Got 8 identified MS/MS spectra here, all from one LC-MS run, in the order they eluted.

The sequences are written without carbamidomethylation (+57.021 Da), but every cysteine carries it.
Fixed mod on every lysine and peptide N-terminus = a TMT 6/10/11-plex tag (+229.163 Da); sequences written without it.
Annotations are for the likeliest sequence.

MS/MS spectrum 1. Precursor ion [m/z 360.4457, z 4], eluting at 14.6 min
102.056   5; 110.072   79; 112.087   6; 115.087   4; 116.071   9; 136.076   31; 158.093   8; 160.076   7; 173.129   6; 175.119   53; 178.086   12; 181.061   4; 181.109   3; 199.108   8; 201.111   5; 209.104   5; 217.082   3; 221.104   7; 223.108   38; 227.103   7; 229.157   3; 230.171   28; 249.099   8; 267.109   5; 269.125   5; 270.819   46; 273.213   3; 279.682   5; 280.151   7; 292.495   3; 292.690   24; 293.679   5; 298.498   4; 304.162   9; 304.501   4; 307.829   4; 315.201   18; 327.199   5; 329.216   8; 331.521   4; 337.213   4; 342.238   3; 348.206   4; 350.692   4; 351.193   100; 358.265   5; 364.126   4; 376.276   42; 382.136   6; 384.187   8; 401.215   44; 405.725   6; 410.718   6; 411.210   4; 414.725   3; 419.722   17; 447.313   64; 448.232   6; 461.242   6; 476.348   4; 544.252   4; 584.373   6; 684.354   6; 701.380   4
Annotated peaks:
| m/z | ion |
|---|---|
| 102.056 | imm(E) |
| 110.072 | imm(H) |
| 112.087 | imm(R-NH3) |
| 158.093 | y1-NH3 |
| 175.119 | y1 |
| 199.108 | int(PE-CO) |
| 201.111 | y3²⁺ |
| 227.103 | int(PE) |
| 229.157 | b2²⁺ |
| 230.171 | tag ion |
| 273.213 | a1 |
| 280.151 | b5³⁺ |
| 293.679 | b3²⁺ |
| 304.162 | y2 |
| 351.193 | b4²⁺ |
| 364.126 | int(EDH-H2O) |
| 382.136 | int(EDH) |
| 384.187 | y3-NH3 |
| 401.215 | y3 |
| 410.718 | b5-H2O²⁺ |
| 411.210 | b5-NH3²⁺ |
| 419.722 | b5²⁺ |
| 461.242 | b6-H2O²⁺ |
| 684.354 | b4-NH3 |
| 701.380 | b4 |
Candidate: AREDHTVPER, very high, 99%

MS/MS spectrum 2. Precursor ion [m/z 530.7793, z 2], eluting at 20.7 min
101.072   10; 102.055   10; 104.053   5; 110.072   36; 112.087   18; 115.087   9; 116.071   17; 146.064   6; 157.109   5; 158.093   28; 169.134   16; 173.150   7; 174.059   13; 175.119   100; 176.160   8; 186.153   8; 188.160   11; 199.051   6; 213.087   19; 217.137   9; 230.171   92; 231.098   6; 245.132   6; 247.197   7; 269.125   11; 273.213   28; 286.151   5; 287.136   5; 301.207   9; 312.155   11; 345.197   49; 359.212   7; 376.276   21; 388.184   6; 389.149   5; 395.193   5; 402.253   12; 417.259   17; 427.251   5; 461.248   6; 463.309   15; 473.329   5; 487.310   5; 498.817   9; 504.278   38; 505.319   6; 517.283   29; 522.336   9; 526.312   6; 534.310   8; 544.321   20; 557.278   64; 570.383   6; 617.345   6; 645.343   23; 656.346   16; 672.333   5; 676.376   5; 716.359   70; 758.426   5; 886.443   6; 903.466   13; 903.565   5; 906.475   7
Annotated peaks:
| m/z | ion |
|---|---|
| 102.055 | imm(E) |
| 112.087 | imm(R-NH3) |
| 157.109 | y1-H2O |
| 158.093 | y1-NH3 |
| 175.119 | y1 |
| 230.171 | tag ion |
| 286.151 | y2-H2O |
| 287.136 | y2-NH3 |
| 312.155 | int(PDV) |
| 345.197 | b1 |
| 388.184 | y3-NH3 |
| 504.278 | y4 |
| 557.278 | b3 |
| 656.346 | b4 |
| 716.359 | y6 |
| 886.443 | b6 |
Candidate: DPDVTER, high, 95%
Apparently also in the isolation window: ATDQLQR (2+), giving b2 402.253, b3 517.283, y4 544.321, b4 645.343, b5 758.426

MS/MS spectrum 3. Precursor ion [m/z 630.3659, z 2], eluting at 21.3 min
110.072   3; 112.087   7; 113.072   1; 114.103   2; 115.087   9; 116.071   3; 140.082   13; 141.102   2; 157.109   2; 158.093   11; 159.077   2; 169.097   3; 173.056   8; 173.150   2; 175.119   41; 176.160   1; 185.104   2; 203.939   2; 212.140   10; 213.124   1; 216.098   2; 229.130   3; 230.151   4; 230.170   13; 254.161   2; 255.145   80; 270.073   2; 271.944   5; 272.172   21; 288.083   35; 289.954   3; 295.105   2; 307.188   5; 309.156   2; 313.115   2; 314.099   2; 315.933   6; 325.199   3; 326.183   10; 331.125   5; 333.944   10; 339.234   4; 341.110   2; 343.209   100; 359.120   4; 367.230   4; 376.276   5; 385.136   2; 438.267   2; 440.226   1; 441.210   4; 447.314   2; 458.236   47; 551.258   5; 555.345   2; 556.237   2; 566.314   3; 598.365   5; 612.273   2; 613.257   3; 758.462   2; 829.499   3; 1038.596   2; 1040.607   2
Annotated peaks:
| m/z | ion |
|---|---|
| 110.072 | imm(H) |
| 230.170 | tag ion |
| 339.234 | a1 |
| 367.230 | b1 |
| 376.276 | y1 |
| 438.267 | b2 |
| 447.314 | y2 |
| 598.365 | p-CH4SO²⁺ |
| 758.462 | y5-CH4SO |
| 829.499 | y6-CH4SO |
Candidate: HAM(ox)EVAK, high, 90%

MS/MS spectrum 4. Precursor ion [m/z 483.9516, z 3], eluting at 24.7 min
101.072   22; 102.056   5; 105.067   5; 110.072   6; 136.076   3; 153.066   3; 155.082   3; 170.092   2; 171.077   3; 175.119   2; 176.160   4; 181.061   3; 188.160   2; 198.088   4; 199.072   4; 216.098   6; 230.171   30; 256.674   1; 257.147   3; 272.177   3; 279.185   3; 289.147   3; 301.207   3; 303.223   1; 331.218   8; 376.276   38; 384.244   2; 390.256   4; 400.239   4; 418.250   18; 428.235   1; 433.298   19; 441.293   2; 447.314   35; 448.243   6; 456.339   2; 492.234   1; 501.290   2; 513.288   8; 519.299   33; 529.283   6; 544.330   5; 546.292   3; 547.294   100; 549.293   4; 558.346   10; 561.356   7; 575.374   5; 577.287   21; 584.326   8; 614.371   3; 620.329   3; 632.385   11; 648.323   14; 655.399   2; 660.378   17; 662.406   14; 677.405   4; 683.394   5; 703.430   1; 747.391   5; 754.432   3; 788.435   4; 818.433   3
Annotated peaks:
| m/z | ion |
|---|---|
| 101.072 | imm(Q) |
| 102.056 | imm(E) |
| 198.088 | int(QS-H2O) |
| 216.098 | int(QS) |
| 230.171 | tag ion |
| 303.223 | a1 |
| 331.218 | b1 |
| 376.276 | y1 |
| 390.256 | a2 |
| 400.239 | b2-H2O |
| 418.250 | b2 |
| 447.314 | y2 |
| 519.299 | a3 |
| 529.283 | b3-H2O |
| 547.294 | b3 |
| 558.346 | y3-NH3 |
| 575.374 | y3 |
| 632.385 | a4 |
| 660.378 | b4 |
| 662.406 | y4 |
| 788.435 | b5 |
Candidate: TSEIQSQAK, very high, 99%

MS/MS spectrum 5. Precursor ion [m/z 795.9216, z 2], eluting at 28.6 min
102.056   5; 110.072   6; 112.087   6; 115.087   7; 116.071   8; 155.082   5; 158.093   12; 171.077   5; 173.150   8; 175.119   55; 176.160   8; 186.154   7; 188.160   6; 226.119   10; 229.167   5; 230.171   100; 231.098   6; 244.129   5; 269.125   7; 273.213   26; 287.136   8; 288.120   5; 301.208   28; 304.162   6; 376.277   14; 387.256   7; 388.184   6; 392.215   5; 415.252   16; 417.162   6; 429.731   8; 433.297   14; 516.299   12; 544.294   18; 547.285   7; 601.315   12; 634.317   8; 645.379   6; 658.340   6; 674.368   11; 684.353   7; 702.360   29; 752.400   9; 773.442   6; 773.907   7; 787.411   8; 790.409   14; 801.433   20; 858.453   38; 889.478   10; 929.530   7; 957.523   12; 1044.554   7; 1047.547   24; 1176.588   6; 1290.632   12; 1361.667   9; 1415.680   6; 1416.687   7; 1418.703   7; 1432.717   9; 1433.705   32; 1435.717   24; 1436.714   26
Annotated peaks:
| m/z | ion |
|---|---|
| 102.056 | imm(E) |
| 112.087 | imm(R-NH3) |
| 158.093 | y1-NH3 |
| 175.119 | y1 |
| 226.119 | int(GVS-H2O) |
| 230.171 | tag ion |
| 231.098 | int(TE) |
| 244.129 | int(GVS) |
| 273.213 | a1 |
| 287.136 | y2-NH3 |
| 288.120 | int(EGT) |
| 301.208 | b1 |
| 304.162 | y2 |
| 387.256 | a2 |
| 388.184 | y3-NH3 |
| 415.252 | b2 |
| 516.299 | a3 |
| 544.294 | b3 |
| 547.285 | y5 |
| 601.315 | b4 |
| 634.317 | y6 |
| 674.368 | a5 |
| 684.353 | b5-H2O |
| 702.360 | b5 |
| 773.442 | a6 |
| 787.411 | p-NH3²⁺ |
| 790.409 | y8 |
| 801.433 | b6 |
| 858.453 | b7 |
| 889.478 | y9 |
| 929.530 | a8 |
| 957.523 | b8 |
| 1044.554 | b9 |
| 1047.547 | y11 |
| 1176.588 | y12 |
| 1290.632 | y13 |
Candidate: ANEGTVGVSAATER, very high, 99%

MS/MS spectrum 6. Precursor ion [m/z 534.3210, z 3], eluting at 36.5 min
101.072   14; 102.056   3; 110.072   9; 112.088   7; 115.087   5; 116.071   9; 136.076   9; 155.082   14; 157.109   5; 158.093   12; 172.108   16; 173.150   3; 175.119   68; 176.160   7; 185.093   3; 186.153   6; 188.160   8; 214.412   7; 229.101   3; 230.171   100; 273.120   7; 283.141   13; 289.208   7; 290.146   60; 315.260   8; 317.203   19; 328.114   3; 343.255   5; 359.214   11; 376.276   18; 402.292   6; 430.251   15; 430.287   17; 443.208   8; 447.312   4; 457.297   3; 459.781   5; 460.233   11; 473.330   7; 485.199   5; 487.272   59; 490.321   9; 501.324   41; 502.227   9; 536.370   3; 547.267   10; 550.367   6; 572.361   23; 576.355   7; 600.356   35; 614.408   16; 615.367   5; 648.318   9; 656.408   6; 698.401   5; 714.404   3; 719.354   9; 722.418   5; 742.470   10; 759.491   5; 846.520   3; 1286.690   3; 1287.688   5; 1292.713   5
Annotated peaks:
| m/z | ion |
|---|---|
| 101.072 | imm(Q) |
| 112.088 | imm(R-NH3) |
| 157.109 | y1-H2O |
| 158.093 | y1-NH3 |
| 175.119 | y1 |
| 230.171 | tag ion |
| 273.120 | y2-NH3 |
| 289.208 | a1 |
| 290.146 | y2 |
| 317.203 | b1 |
| 328.114 | int(PDD) |
| 402.292 | a2 |
| 430.251 | y5²⁺ |
| 430.287 | b2 |
| 473.330 | a3 |
| 485.199 | y4-NH3 |
| 501.324 | b3 |
| 502.227 | y4 |
| 550.367 | b6²⁺ |
| 614.408 | b4 |
| 656.408 | b8²⁺ |
| 698.401 | int(QKPD) |
| 742.470 | b5 |
Candidate: SLAIQKPDDR, very high, 99%
Apparently also in the isolation window: EAGLPGQATSPMGR (3+), giving y4 460.233, b3 487.272, y5 547.267, b4 600.356, y6 648.318, y7 719.354

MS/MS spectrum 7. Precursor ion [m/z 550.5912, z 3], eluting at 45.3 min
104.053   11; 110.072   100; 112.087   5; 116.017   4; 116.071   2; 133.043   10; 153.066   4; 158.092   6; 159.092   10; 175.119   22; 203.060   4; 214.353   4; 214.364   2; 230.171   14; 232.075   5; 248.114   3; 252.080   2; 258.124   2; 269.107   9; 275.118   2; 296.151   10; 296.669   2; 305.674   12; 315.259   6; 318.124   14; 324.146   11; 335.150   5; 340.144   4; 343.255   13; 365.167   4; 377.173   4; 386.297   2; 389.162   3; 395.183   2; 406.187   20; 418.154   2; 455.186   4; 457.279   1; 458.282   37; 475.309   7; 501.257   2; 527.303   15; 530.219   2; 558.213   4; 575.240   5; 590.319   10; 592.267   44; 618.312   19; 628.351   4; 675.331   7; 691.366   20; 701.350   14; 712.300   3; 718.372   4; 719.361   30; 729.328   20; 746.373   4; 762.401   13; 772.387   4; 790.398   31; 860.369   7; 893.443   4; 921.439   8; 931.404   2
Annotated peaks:
| m/z | ion |
|---|---|
| 104.053 | imm(M) |
| 110.072 | imm(H) |
| 112.087 | imm(R-NH3) |
| 133.043 | imm(C(cam)) |
| 158.092 | y1-NH3 |
| 159.092 | imm(W) |
| 175.119 | y1 |
| 230.171 | tag ion |
| 232.075 | int(AC) |
| 258.124 | int(WA) |
| 269.107 | int(MH) |
| 296.151 | int(HW-CO) |
| 315.259 | a1 |
| 318.124 | y2-NH3 |
| 324.146 | int(HW) |
| 335.150 | y2 |
| 340.144 | int(AMH) |
| 343.255 | b1 |
| 365.167 | y5²⁺ |
| 389.162 | y3-NH3 |
| 395.183 | int(HWA) |
| 406.187 | y3 |
| 418.154 | int(WAC) |
| 455.186 | int(MHW) |
| 458.282 | b2 |
| 575.240 | y4-NH3 |
| 590.319 | a3 |
| 592.267 | y4 |
| 618.312 | b3 |
| 691.366 | a4 |
| 701.350 | b4-H2O |
| 712.300 | y5-NH3 |
| 719.361 | b4 |
| 729.328 | y5 |
| 762.401 | a5 |
| 772.387 | b5-H2O |
| 790.398 | b5 |
| 860.369 | y6 |
| 893.443 | a6 |
| 921.439 | b6 |
| 931.404 | y7 |
Candidate: LDCTAMHWACR, very high, 99%

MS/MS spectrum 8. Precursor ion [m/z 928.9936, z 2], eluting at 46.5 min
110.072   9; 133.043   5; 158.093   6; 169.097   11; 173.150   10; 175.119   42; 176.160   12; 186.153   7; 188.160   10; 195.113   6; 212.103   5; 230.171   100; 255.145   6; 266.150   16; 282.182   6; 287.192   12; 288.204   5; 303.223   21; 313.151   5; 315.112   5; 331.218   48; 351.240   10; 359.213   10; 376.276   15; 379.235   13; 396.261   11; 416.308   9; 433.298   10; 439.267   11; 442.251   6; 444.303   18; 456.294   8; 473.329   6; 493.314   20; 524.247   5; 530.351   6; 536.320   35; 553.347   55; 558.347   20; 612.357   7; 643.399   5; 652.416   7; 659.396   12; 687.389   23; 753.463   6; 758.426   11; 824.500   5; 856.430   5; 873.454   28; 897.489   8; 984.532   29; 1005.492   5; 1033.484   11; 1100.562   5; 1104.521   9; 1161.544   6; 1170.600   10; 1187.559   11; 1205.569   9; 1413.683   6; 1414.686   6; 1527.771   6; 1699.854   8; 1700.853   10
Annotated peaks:
| m/z | ion |
|---|---|
| 133.043 | imm(C(cam)) |
| 158.093 | y1-NH3 |
| 169.097 | int(PA) |
| 175.119 | y1 |
| 195.113 | int(PP) |
| 230.171 | tag ion |
| 266.150 | int(PPA) |
| 282.182 | int(PAI) |
| 288.204 | y2 |
| 303.223 | a1 |
| 331.218 | b1 |
| 379.235 | int(PPAI) |
| 416.308 | a2 |
| 439.267 | y4-NH3 |
| 444.303 | b2 |
| 456.294 | y4 |
| 530.351 | a3 |
| 536.320 | y5-NH3 |
| 553.347 | y5 |
| 558.347 | b3 |
| 652.416 | y6 |
| 659.396 | a4 |
| 687.389 | b4 |
| 753.463 | y7 |
| 758.426 | b5 |
| 824.500 | y8 |
| 856.430 | b6-NH3 |
| 873.454 | b6 |
| 984.532 | y9 |
| 1005.492 | a7 |
| 1033.484 | b7 |
| 1104.521 | b8 |
| 1170.600 | y11 |
| 1187.559 | b9-H2O |
| 1205.569 | b9 |
| 1413.683 | y13 |
| 1414.686 | y13 iso1 |
Candidate: TLNEADCATVPPAIR, very high, 99%

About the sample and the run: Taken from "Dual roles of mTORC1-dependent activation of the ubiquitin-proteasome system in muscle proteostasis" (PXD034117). The sample originates from Mus musculus. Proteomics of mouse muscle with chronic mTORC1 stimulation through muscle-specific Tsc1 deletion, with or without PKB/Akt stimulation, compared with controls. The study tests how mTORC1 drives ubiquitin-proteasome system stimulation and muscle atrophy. The sample: material: skeletal muscle. Peptides were generated by digestion with trypsin. Acquisition instrument: Q Exactive HF.